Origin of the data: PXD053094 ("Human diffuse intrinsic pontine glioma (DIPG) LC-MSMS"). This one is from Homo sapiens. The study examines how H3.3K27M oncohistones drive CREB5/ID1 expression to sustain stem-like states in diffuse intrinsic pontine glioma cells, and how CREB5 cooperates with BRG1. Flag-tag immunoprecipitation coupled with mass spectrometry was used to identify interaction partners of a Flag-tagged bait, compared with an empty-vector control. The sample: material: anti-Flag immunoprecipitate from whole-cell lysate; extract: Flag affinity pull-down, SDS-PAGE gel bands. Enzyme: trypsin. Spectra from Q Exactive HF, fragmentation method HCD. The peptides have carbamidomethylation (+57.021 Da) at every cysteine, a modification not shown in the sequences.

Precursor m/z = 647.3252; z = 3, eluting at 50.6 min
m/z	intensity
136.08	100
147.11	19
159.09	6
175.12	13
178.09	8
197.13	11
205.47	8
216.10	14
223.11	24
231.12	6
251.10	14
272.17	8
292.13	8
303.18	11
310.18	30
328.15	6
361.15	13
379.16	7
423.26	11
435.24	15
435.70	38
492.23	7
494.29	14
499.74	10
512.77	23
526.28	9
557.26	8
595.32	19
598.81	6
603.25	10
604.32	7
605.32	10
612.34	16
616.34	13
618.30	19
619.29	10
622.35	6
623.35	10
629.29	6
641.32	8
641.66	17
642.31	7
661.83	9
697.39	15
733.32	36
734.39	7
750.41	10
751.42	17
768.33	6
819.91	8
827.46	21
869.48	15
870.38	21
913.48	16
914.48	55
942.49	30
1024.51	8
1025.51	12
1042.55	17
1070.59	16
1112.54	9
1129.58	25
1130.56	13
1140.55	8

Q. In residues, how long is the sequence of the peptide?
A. A total of 15 residues.

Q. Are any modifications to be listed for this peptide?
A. No, none to report.

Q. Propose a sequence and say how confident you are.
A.
- IREILSDDKHDWEQR	confident

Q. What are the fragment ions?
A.
159.09,immonium W
175.12,y1
303.18,y2
435.70,y6++
499.74,y7++
557.26,y8++
595.32,b10-H2O++
604.32,b10++
618.30,y4
641.32,precursor-H2O+++
661.83,b11++
733.32,y5
827.46,b7
870.38,y6
942.49,b8
1070.59,b9

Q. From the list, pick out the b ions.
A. b7, b8, b9, b10 and b11.

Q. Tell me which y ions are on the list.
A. y1, y2, y4, y5, y6, y7 and y8.